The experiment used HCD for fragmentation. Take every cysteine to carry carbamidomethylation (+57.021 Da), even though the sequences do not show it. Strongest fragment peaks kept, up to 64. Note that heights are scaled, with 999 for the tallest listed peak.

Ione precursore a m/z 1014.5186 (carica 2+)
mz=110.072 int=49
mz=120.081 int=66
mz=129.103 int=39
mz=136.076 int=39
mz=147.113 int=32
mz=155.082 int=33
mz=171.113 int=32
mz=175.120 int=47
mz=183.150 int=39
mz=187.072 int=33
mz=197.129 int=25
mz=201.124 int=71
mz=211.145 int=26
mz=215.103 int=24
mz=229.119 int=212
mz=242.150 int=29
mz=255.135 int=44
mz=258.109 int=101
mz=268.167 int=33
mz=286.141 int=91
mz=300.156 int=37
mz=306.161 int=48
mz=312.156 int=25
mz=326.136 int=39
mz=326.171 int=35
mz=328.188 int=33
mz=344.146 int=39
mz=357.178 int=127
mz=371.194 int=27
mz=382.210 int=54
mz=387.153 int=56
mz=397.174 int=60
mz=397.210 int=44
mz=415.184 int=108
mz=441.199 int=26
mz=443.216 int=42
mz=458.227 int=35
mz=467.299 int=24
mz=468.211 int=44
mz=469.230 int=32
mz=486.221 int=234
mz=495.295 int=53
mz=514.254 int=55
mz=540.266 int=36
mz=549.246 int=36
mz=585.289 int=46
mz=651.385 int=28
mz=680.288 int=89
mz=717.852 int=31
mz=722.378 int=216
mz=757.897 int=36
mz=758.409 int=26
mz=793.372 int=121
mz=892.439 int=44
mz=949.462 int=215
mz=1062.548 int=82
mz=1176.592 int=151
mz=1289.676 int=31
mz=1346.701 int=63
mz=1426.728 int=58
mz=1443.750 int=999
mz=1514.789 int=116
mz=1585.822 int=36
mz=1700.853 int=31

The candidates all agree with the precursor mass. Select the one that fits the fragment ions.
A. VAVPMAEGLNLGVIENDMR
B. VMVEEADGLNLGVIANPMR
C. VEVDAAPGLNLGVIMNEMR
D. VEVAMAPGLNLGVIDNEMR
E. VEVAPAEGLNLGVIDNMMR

C.

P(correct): 99%
Identified fragments:
1443.750: y13
722.378: y13++
949.462: y8
229.119: b2
1176.592: y10
357.178: internal VDAA
793.372: y6
1514.789: y14
415.184: internal EVDA
258.109: internal DAA
286.141: internal VDA
680.288: y5
1062.548: y9
201.124: a2
1346.701: y12
1426.728: y13-NH3
514.254: b5
382.210: internal PGLN
495.295: internal PGLNL
306.161: y2
175.120: y1
585.289: b6
892.439: y7
443.216: b4
326.136: internal EVD-H2O
344.146: internal EVD
1585.822: y15
549.246: y4
757.897: y14++
187.072: internal DA
155.082: internal PG
268.167: internal PGL
328.188: b3
171.113: internal GL
1700.853: y16
1289.676: y11
215.103: internal VD